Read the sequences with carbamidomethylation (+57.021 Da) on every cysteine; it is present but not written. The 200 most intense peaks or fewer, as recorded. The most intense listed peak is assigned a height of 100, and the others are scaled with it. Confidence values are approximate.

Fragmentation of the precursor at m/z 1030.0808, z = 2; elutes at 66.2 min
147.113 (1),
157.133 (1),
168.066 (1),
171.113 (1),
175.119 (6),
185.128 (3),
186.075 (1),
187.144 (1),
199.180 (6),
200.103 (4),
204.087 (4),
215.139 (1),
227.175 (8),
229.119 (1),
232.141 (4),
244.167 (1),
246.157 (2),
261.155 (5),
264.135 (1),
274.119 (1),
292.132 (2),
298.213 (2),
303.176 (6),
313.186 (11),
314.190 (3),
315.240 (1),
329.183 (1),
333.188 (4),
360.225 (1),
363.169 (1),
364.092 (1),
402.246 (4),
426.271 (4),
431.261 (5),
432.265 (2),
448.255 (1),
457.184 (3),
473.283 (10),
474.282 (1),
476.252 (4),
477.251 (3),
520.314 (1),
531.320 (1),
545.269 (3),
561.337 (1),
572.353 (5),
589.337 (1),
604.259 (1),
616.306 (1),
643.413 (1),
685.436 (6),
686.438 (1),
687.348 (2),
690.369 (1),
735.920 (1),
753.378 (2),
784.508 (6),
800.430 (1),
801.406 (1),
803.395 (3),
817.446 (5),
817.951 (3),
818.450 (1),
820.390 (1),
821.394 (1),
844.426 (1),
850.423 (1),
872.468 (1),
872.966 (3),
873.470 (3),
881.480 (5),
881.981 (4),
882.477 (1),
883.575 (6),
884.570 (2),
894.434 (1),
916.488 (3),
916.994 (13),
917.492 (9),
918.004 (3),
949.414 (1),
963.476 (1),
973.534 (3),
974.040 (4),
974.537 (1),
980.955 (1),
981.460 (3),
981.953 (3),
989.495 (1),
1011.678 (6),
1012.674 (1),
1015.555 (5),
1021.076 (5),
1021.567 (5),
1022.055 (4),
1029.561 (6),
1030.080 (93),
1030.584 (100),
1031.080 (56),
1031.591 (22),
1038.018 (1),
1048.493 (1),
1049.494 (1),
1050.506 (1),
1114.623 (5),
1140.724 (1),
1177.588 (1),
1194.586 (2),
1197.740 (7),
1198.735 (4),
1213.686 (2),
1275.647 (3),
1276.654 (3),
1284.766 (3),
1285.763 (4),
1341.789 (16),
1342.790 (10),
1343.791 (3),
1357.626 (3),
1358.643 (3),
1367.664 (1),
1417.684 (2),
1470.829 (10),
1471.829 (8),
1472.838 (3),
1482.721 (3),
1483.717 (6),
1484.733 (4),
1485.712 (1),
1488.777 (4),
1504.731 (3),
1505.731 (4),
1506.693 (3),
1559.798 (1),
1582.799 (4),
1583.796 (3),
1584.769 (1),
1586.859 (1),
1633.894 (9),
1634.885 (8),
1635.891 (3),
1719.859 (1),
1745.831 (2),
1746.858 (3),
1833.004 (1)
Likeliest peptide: ILAQYEGSGEKVVLVAVAGR
Probability correct: 0.99
Mods: none | Chemical formula: C92H155N25O28 | Calculated monoisotopic mass: 2058.1473 Da | Precursor mass error: -0.1 ppm | Share of listed intensity explained: 77% | Bonds covered: 19 of 19 | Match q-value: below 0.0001 | From protein: PurE domain-containing protein (100122105, A0A7M7G957) | Position in protein: 307-326 | Protein's organism: Nasonia vitripennis | Residues whose order the peaks leave open: none
Annotation: internal-LA-28 157.13, internal-VA 171.11, y1 175.12, internal-LA 185.13, a2 199.18, internal-AQ 200.10, b2 227.18, y2 232.14, internal-QY-28 264.14, internal-QY 292.13, b3 298.21, y3 303.18, internal-LAQ 313.19, internal-LAQ M+1 314.19, internal-AQY 363.17, y4 402.25, b4 426.27, y5 473.28, y5 M+1 474.28, internal-LAQY 476.25, a5 561.34, y6 572.35, b5 589.34, y7 685.44, y7 M+1 686.44, y15^2 735.92, y8 784.51, y16^2 817.45, y16^2 M+1 817.95, y16^2 M+2 818.45, b8-18 844.43, y17-18^2 872.47, y17-17^2 872.97, y17-17^2 M+1 873.47, y17^2 881.48, y17^2 M+1 881.98, y17^2 M+2 882.48, y9 883.58, y18^2 916.99, y18^2 M+1 917.49, y19^2 973.53, y19^2 M+1 974.04, y19^2 M+2 974.54, y10 1011.68, y10 M+1 1012.67, precursor-18^2 1021.08, precursor^2 1030.08, precursor^2 M+1 1030.58, precursor^2 M+2 1031.08, precursor^2 M+3 1031.59, b10 1048.49, b10 M+1 1049.49, b10 M+2 1050.51, y11 1140.72, y12 1197.74, y12 M+1 1198.74, b12 1275.65, b12 M+1 1276.65, y13 1284.77, y13 M+1 1285.76, y14 1341.79, y14 M+1 1342.79, y14 M+2 1343.79, y15 1470.83, y15 M+1 1471.83, y15 M+2 1472.84, b15 1586.86, y16 1633.89, y16 M+1 1634.89, y16 M+2 1635.89, y18 1833.00

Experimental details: The sample originates from Nasonia vitripennis. Peptides were generated by digestion with trypsin. The instrument was Q Exactive HF.